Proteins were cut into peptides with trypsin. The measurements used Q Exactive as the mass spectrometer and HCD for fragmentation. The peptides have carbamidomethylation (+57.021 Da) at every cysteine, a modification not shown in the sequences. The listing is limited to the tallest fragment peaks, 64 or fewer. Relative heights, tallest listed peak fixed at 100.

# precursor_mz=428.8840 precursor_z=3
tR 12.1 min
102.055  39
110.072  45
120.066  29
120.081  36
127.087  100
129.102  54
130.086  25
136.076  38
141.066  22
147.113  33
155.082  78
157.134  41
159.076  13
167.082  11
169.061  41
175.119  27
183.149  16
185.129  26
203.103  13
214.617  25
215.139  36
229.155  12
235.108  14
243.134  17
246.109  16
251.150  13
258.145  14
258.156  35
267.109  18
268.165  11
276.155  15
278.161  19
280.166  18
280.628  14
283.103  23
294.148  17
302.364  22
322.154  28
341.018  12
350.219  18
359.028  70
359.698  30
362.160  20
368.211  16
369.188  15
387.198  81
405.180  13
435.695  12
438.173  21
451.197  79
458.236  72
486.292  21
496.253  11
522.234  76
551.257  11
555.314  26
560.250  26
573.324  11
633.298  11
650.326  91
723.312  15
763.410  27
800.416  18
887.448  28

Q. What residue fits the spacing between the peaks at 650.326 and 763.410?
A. The match is leucine or isoleucine (L/I): gap 113.084, residue mass 113.084.

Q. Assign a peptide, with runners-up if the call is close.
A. VLHEGNIAEM(ox)R
Confidence: firm

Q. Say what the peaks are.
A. 102.06: immonium E, 110.07: immonium H, 175.12: y(1), 258.16: y(2)-CH4SO, 322.15: y(2), 350.22: b(3), 387.20: y(3)-CH4SO, 438.17: int HEGN, 451.20: y(3), 458.24: y(4)-CH4SO, 522.23: y(4), 633.30: b(6)-NH3, 650.33: b(6), 763.41: b(7)

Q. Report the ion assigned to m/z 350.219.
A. The peak at m/z 350.219 is assigned to b(3), which represents the first 3 residues (VLH), charge 1+.